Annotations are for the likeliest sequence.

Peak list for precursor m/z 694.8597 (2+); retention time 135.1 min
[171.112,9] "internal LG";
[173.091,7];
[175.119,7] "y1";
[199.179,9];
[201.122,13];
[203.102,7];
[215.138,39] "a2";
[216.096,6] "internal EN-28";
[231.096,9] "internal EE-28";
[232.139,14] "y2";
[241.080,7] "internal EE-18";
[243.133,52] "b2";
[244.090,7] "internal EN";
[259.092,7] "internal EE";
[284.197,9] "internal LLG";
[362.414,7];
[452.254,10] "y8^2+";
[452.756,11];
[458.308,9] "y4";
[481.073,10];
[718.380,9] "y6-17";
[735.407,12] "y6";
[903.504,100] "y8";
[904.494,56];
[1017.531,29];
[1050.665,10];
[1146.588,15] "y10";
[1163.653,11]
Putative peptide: LEENPANYLLGR [high, 99%]
Modified residues: none | Share of listed intensity explained: 65% | Protein match: Mce/MlaD domain-containing protein (PA3213, Q9HZ27) | Location: 293-304 | Measured neutral mass: 1387.705 Da | Residues the ladder does not order: L1-E2, E3-N4, P5-A6, N7-Y8

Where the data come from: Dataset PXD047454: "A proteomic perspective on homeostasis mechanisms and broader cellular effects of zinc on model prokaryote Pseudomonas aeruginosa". The material is from Pseudomonas aeruginosa PAO1. Recorded for this sample: material: cells; medium: M9 minimal medium; time: 16 h (mid-log phase). The protein sample was treated with trypsin for digestion. Run on Q Exactive.